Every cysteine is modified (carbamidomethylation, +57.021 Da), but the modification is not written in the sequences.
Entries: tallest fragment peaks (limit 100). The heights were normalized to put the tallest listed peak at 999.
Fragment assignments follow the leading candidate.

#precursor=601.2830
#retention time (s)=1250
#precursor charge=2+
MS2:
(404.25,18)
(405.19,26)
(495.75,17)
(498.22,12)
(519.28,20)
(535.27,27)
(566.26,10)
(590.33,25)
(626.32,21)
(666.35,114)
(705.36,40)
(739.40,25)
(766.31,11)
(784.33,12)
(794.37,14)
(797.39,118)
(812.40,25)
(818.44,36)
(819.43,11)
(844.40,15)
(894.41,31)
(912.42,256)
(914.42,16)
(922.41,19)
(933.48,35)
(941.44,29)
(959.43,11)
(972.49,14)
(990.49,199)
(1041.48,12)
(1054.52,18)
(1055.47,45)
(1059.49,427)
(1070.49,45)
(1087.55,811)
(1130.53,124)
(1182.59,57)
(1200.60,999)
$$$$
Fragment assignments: [(404.25, "y3"), (519.28, "y4"), (666.35, "y5"), (797.39, "y6"), (894.41, "y7-H2O"), (912.42, "y7"), (1041.48, "y8-H2O"), (1055.47, "b9"), (1059.49, "y8"), (1130.53, "y9")]
What it could be: {"AAFDMFDKEK": "99%"}
Modifications: none
Formula: C54H80N12O17S
Monoisotopic mass: 1200.5485 Da
Error: +2.4 ppm
Intensity explained: 31%
Measured neutral mass: 1200.551 Da

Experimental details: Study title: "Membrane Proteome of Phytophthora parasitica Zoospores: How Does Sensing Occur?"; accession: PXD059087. organism=Phytophthora nicotianae. Sample conditions: material: zoospore flagella membrane fraction; time: zoospore stage; medium: V8 liquid medium, then 2% water agar for 7 days, zoospores released in water; extract: membrane-enriched (Mem-PER), SDS-PAGE gel band in-gel tryptic digest. The sample was digested using trypsin. The instrument was timsTOF Pro.